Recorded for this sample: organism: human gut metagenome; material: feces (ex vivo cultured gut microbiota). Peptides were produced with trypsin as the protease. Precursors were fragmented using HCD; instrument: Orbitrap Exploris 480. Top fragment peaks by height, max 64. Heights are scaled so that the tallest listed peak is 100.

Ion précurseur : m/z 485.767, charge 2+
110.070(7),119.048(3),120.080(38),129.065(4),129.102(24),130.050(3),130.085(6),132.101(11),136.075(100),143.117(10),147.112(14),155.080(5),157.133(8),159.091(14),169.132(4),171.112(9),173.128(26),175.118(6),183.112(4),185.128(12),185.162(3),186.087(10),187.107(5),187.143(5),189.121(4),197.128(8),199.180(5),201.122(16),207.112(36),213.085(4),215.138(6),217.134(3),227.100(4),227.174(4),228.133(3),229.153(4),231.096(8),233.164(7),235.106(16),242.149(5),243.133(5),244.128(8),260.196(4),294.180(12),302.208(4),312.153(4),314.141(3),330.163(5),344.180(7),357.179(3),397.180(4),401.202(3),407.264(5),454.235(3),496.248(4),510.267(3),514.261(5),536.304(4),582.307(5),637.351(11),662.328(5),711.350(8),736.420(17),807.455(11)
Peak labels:
m/z 147.112: y1 +K
m/z 294.180: y2 +F
m/z 407.264: y3 +L
m/z 536.304: y4 +E
m/z 637.351: y5 +T
m/z 736.420: y6 +V
m/z 807.455: y7 +A
m/z 235.106: b2 +YA
m/z 129.102: y1-18
m/z 130.085: y1-17
m/z 207.112: a2
m/z 143.117: AV-28 internal
m/z 171.112: AV internal
m/z 173.128: VT-28 internal
m/z 183.112: VT-18 internal
m/z 201.122: VT internal
m/z 213.085: TE-18 internal
m/z 215.138: EL-28 internal
m/z 231.096: TE internal
m/z 243.133: EL internal
m/z 312.153: VTE-18 internal
m/z 330.163: VTE internal
m/z 344.180: TEL internal
m/z 401.202: AVTE internal
m/z 120.080: F immonium
m/z 136.075: Y immonium
Putative peptide: YAVTELFK
Confidence: 99%
Mods: none
Calculated mass: 969.5171 Da
Measured neutral mass: 969.519 Da